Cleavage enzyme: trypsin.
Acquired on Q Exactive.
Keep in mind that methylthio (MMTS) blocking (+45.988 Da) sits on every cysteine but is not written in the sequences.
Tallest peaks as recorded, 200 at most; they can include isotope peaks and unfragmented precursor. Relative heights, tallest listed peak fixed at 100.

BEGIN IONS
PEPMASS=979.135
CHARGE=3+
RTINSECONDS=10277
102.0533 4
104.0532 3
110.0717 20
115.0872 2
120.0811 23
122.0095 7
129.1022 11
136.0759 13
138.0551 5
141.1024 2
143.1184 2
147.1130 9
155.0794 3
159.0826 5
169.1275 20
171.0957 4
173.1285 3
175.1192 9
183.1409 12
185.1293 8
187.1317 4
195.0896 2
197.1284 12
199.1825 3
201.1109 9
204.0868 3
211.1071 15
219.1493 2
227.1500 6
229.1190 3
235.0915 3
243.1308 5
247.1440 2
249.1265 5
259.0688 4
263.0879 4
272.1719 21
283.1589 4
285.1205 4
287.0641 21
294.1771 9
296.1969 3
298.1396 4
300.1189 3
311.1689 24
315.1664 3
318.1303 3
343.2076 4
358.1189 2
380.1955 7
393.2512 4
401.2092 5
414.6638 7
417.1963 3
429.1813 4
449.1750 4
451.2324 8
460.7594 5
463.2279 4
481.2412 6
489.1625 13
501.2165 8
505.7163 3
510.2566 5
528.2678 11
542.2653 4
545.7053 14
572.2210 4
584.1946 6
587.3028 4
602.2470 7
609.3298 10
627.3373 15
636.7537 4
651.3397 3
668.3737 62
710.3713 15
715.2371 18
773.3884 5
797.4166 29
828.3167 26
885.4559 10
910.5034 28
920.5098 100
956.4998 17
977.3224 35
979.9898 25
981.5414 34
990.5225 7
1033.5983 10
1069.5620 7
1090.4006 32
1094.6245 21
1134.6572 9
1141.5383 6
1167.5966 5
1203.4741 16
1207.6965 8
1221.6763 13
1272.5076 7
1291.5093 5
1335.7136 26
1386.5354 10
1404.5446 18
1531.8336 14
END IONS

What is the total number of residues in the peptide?
Residue count: 26.

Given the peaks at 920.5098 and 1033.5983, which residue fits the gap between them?
The two peaks differ by 113.0885; this matches leucine or isoleucine (L/I), residue mass 113.0841.

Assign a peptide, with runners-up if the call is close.
HCPEAMICIISNPVNSTIPITSEVFK
P(correct): 0.99

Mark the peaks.
104.0532 is immonium M, 110.0717 is immonium H, 120.0811 is immonium F, 129.1022 is y1-H2O, 147.1130 is y1, 197.1284 is y3++, 211.1071 is EV-H2O internal, 219.1493 is VF-CO internal, 229.1190 is EV internal, 235.0915 is IC-CO internal, 247.1440 is VF internal, 259.0688 is a2, 263.0879 is IC internal, 287.0641 is b2, 294.1771 is y2, 298.1396 is PEA internal, 300.1189 is TSE-H2O internal, 315.1664 is ISN internal, 318.1303 is TSE internal, 358.1189 is b6++, 393.2512 is y3, 414.6638 is b7++, 417.1963 is TSEV internal, 429.1813 is PEAM internal, 460.7594 is y8++, 489.1625 is b8++, 528.2678 is PITSE internal, 542.2653 is PEAMI internal, 545.7053 is b9++, 584.1946 is b5, 602.2470 is b10++, 609.3298 is y5, 627.3373 is PITSEV internal, 636.7537 is b11-H2O++, 710.3713 is y6, 715.2371 is b6, 828.3167 is b7, 920.5098 is y8, 977.3224 is b8, 1033.5983 is y9, 1090.4006 is b9, 1134.6572 is y10, 1167.5966 is y21-H2O++, 1203.4741 is b10, 1221.6763 is y11, 1272.5076 is b11-H2O, 1335.7136 is y12, 1386.5354 is b12-H2O, 1404.5446 is b12, 1531.8336 is y14

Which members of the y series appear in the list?
y1, y2, y3, y5, y6, y8, y9, y10, y11, y12 and y14.

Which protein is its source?
Malate dehydrogenase (MDH2, E1BVT3), residues 130 to 155.

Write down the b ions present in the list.
b2, b5, b6, b7, b8, b9, b10 and b12.

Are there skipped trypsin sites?
Zero missed sites.